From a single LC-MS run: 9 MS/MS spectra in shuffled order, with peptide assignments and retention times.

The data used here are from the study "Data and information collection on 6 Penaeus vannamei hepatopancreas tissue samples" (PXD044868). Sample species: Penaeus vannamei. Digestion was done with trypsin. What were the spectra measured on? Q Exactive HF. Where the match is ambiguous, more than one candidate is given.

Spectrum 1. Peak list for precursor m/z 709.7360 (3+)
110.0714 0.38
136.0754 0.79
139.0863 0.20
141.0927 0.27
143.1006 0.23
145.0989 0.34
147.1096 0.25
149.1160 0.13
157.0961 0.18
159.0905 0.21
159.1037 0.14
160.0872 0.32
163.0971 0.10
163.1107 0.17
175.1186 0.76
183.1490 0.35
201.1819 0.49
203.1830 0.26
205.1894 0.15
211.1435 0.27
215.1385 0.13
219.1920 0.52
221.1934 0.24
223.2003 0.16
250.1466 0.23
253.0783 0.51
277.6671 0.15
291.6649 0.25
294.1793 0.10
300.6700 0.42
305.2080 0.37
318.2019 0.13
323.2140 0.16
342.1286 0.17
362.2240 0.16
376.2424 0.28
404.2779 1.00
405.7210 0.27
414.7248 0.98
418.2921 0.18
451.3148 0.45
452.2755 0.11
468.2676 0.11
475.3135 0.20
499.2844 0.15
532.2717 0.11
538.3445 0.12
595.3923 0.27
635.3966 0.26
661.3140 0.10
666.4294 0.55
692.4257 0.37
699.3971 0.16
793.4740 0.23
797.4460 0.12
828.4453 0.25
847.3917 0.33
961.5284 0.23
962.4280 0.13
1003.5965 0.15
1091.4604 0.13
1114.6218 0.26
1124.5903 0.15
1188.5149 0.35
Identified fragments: 451.3148 is y(1) +K(itraq8), 538.3445 is y(2) +S, 635.3966 is y(3) +P, 318.2019 is y(3)^2, 692.4257 is y(4) +G, 793.4740 is y(5) +T, 1003.5965 is y(7) +PL, 404.2779 is b(1) +(itraq8)-V, 961.5284 is b(6), 1124.5903 is b(7) +Y, 699.3971 is b(4)-18, 136.0754 is Y immonium, 305.2080 is whole tag
Matches:
- (itraq8)-VPESPFYPLTGPSK(itraq8), probability 99%
Retention time: 46.6 min

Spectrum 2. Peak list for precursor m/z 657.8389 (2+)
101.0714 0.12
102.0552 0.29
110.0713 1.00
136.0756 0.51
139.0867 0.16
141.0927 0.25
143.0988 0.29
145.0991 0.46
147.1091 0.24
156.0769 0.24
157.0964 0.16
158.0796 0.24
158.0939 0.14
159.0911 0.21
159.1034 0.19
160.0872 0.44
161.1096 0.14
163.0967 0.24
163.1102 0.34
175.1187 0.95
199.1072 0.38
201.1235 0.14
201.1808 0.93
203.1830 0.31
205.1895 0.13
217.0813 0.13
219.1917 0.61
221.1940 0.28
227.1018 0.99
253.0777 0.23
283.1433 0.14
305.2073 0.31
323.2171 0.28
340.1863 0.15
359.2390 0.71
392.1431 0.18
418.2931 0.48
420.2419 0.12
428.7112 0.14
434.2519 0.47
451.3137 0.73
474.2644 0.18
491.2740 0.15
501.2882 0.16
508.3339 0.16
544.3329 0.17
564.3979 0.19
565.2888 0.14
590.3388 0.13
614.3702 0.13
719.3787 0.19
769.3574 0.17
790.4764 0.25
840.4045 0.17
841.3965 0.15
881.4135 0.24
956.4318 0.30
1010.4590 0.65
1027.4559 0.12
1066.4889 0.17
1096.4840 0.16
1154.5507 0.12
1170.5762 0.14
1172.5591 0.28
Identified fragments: 175.1187 is y(1) +R, 359.2390 is y(3) +AL, 474.2644 is y(4) +D, 881.4135 is y(7) +MFE, 434.2519 is b(1) +(itraq8)-E, 565.2888 is b(2) +M, 841.3965 is b(4) +FE, 956.4318 is b(5) +D, 1027.4559 is b(6) +A, 158.0939 is y(1)-17, 102.0552 is E immonium
Matches:
- (itraq8)-EMFEDALR, probability 99%
Retention time: 42.1 min

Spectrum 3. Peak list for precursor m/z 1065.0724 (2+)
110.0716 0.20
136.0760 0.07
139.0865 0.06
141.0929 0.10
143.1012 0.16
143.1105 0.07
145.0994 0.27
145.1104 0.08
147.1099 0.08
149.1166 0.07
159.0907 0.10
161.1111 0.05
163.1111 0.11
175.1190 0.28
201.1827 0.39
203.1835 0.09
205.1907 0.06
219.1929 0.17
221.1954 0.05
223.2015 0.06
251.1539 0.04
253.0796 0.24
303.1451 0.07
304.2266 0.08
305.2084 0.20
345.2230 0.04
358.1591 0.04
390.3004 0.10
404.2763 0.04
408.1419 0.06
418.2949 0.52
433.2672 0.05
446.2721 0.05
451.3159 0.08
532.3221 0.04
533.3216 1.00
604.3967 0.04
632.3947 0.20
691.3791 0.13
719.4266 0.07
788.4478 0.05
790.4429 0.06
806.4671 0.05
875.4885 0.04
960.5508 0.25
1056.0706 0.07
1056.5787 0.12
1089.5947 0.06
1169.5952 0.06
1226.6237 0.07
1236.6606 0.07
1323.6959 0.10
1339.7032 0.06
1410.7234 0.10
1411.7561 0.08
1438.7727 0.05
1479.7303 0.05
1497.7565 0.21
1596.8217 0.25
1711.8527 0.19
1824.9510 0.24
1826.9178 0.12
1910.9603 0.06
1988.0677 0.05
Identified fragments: 175.1190 is y(1) +R, 345.2230 is y(3) +GI, 446.2721 is y(4) +T, 691.3791 is y(7) +SAS, 790.4429 is y(8) +V, 960.5508 is y(10) +GL, 1089.5947 is y(11) +E, 1236.6606 is y(12) +F, 1323.6959 is y(13) +S, 1410.7234 is y(14) +S, 1497.7565 is y(15) +S, 1711.8527 is y(17) +DV, 418.2949 is b(1) +(itraq8)-L, 533.3216 is b(2) +D, 632.3947 is b(3) +V, 719.4266 is b(4) +S, 806.4671 is b(5) +S, 1169.5952 is b(8) +SFE, 1226.6237 is b(9) +G, 1339.7032 is b(10) +L, 1438.7727 is b(11) +V, 1596.8217 is b(13) +SA, 1479.7303 is y(15)-18, 788.4478 is b(5)-18, 875.4885 is b(6)-18, 390.3004 is a(1), 604.3967 is a(3), 1056.0706 is prec-18^2, 1056.5787 is prec-18^2 13C
Matches:
- (itraq8)-LDVSSSFEGLVSASTGIR, probability 99%
Retention time: 54.7 min

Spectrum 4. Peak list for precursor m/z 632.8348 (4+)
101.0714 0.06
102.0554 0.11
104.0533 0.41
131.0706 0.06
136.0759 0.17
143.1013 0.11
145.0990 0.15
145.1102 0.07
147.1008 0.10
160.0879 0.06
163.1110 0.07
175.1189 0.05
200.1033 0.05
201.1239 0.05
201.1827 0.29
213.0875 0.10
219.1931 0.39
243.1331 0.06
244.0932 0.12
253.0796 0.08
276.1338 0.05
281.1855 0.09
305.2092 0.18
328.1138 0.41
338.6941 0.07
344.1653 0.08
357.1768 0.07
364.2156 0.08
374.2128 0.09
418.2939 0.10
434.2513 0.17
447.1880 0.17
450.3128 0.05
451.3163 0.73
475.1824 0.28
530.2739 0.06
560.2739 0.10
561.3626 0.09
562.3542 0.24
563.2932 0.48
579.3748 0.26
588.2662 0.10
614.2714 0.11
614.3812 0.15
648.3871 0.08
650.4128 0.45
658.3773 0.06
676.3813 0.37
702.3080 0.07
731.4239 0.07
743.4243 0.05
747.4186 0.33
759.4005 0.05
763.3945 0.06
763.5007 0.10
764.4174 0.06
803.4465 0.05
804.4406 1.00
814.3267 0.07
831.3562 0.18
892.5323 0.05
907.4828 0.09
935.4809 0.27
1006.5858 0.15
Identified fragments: 451.3163 is y(1) +K(itraq8), 579.3748 is y(2) +Q, 650.4128 is y(3) +A, 763.5007 is y(4) +L, 892.5323 is y(5) +E, 1006.5858 is y(6) +N, 434.2513 is b(1) +(itraq8)-E, 563.2932 is b(2) +E, 676.3813 is b(3) +L, 747.4186 is b(4) +A, 804.4406 is b(5) +G, 935.4809 is b(6) +M, 561.3626 is y(2)-18, 562.3542 is y(2)-17, 658.3773 is b(3)-18, 648.3871 is a(3), 907.4828 is a(6), 200.1033 is int AQ, 213.0875 is int PD, 243.1331 is int EL, 244.0932 is int NE, 328.1138 is int PDD, 357.1768 is int INE, 475.1824 is int PDDF, 588.2662 is int PDDFI, 702.3080 is int PDDFIN, 101.0714 is Q immonium, 102.0554 is E immonium, 104.0533 is M immonium
Matches:
- (itraq8)-EELAGMPDDFINELAQK(itraq8), probability 99%
Retention time: 54.6 min

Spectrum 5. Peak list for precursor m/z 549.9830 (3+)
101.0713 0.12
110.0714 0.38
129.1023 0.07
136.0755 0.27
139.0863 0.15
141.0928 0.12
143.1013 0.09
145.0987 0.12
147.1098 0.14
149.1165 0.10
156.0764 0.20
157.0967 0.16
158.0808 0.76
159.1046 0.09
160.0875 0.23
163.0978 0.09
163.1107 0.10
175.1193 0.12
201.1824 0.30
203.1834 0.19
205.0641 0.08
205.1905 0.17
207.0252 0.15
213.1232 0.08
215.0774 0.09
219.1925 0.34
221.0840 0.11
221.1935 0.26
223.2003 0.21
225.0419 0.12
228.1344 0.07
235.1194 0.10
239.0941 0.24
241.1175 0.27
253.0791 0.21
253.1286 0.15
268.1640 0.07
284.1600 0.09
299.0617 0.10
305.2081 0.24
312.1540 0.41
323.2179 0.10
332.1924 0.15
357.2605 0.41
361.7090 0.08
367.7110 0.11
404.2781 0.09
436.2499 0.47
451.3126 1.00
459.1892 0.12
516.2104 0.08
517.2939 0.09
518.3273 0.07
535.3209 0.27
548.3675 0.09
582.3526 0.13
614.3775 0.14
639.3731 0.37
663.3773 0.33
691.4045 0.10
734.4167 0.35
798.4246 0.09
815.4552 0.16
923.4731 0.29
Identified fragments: 451.3126 is y(1) +K(itraq8), 614.3775 is y(2) +Y, 815.4552 is y(4) +SN, 436.2499 is b(1) +(itraq8)-M, 535.3209 is b(2) +V, 663.3773 is b(3) +Q, 734.4167 is b(4) +A, 798.4246 is y(4)-17, 101.0713 is Q immonium, 136.0755 is Y immonium
Matches:
- (itraq8)-MVQAVSNYK(itraq8), probability 99%
Retention time: 37.6 min

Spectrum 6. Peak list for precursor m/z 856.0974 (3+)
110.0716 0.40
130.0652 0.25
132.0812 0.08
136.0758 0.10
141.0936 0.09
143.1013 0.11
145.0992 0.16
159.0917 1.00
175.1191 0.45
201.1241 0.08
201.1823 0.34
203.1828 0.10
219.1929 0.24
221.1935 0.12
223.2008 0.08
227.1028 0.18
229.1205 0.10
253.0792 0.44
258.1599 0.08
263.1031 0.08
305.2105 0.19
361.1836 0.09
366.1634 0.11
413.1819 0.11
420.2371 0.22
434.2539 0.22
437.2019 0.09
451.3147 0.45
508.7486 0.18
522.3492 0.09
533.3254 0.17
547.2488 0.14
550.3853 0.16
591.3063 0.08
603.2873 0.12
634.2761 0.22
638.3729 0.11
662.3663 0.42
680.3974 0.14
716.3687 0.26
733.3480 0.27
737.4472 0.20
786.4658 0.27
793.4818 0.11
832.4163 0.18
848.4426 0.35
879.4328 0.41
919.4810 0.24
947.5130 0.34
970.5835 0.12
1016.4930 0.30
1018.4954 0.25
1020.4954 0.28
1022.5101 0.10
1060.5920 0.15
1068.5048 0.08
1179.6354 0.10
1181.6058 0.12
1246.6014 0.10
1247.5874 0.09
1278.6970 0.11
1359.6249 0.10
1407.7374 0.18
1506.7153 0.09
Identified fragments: 175.1191 is y(1) +R, 603.2873 is y(5), 716.3687 is y(6) +I, 879.4328 is y(7) +Y, 1016.4930 is y(8) +H, 508.7486 is y(8)^2, 1359.6249 is y(11) +DEV, 1506.7153 is y(12) +F, 420.2371 is b(1) +(itraq8)-D, 533.3254 is b(2) +L, 662.3663 is b(3) +E, 848.4426 is b(4) +W, 947.5130 is b(5) +V, 1060.5920 is b(6) +I, 201.1241 is int EV-28, 229.1205 is int EV, 263.1031 is int FD, 110.0716 is H immonium, 136.0758 is Y immonium, 159.0917 is W immonium, 305.2105 is whole tag
Matches:
- (itraq8)-DLEWVIFDEVHYINNAER, probability 99%
Retention time: 55.6 min

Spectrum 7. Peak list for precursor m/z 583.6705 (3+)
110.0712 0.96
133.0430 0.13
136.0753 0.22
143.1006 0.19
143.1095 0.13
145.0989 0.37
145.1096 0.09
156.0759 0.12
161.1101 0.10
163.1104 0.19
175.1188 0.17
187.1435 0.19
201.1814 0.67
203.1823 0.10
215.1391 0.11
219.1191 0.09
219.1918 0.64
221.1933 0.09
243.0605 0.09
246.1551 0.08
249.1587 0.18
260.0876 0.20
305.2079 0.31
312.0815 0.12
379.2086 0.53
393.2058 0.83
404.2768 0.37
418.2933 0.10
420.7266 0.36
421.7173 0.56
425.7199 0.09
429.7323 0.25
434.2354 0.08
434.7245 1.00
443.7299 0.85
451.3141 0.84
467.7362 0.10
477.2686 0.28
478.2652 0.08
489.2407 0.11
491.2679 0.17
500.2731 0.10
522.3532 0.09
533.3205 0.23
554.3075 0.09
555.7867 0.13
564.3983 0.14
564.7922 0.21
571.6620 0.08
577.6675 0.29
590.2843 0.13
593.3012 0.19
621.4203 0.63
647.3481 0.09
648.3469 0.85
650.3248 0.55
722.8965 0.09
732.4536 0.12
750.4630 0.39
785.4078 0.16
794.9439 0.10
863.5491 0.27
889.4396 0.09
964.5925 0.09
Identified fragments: 451.3141 is y(1) +K(itraq8), 564.3983 is y(2) +L, 621.4203 is y(3) +G, 750.4630 is y(4) +E, 863.5491 is y(5) +L, 964.5925 is y(6) +T, 404.2768 is b(1) +(itraq8)-V, 533.3205 is b(2) +E, 648.3469 is b(3) +D, 785.4078 is b(4) +H, 393.2058 is b(4)^2, 443.7299 is b(5)^2 +T, 500.2731 is b(6)^2 +L, 564.7922 is b(7)^2 +E, 593.3012 is b(8)^2 +G, 732.4536 is y(4)-18, 434.7245 is b(5)-18^2, 491.2679 is b(6)-18^2, 555.7867 is b(7)-18^2, 577.6675 is prec-18^3, 187.1435 is int TL-28, 215.1391 is int TL, 110.0712 is H immonium
Matches:
- (itraq8)-VEDHTLEGLK(itraq8), probability 99%
Retention time: 32.7 min

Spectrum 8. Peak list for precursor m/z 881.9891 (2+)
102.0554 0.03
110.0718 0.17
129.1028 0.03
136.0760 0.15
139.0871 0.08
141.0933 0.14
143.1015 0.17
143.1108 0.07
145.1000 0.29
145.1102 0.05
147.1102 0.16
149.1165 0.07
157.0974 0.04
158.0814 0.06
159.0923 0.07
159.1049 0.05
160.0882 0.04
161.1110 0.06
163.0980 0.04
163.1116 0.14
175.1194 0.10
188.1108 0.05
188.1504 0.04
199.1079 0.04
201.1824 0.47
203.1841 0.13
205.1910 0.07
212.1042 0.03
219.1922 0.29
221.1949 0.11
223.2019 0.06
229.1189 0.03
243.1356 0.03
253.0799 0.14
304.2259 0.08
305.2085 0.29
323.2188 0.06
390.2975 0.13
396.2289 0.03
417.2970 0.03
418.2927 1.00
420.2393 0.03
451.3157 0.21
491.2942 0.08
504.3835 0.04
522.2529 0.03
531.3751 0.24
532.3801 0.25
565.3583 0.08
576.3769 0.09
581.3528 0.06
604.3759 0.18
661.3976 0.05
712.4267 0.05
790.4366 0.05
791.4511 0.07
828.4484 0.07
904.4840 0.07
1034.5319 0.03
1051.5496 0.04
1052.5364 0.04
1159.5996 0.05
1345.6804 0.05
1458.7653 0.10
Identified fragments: 451.3157 is y(1) +K(itraq8), 565.3583 is y(2) +N, 712.4267 is y(3) +F, 1159.5996 is y(7), 1345.6804 is y(8) +W, 418.2927 is b(1) +(itraq8)-L, 604.3759 is b(2) +W, 661.3976 is b(3) +G, 790.4366 is b(4) +E, 904.4840 is b(5) +N, 1051.5496 is b(6) +F, 390.2975 is a(1), 576.3769 is a(2), 102.0554 is E immonium, 159.0923 is W immonium
Matches:
- (itraq8)-LWGENFFNK(itraq8), probability 99%
Retention time: 52.3 min

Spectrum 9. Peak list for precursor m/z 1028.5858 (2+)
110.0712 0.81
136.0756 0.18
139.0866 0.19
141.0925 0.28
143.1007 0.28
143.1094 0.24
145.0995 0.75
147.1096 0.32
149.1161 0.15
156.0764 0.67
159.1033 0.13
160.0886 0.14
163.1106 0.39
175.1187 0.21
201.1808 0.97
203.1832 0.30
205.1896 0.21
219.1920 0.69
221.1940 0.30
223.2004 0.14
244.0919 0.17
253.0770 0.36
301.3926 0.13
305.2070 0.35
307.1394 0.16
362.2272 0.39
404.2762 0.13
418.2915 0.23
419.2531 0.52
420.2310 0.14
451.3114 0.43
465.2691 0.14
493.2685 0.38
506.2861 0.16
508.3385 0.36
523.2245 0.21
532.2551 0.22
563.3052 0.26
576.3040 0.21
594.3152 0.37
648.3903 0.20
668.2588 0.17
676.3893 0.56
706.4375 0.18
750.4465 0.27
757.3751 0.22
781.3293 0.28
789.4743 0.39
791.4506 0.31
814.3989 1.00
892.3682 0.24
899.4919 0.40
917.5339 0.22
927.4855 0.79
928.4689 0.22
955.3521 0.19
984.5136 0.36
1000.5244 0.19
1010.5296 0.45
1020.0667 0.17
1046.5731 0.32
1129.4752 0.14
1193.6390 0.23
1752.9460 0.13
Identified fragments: 451.3114 is y(1) +K(itraq8), 508.3385 is y(2) +G, 750.4465 is y(4) +NQ, 419.2531 is b(1) +(itraq8)-N, 506.2861 is b(2) +S, 563.3052 is b(3) +G, 676.3893 is b(4) +L, 789.4743 is b(5) +L, 917.5339 is b(6) +Q, 1046.5731 is b(7) +E, 1193.6390 is b(8) +F, 648.3903 is a(4), 1020.0667 is prec-17^2
Matches:
- (itraq8)-NSGLLQEFINQGK(itraq8), probability 99%
Retention time: 49.6 min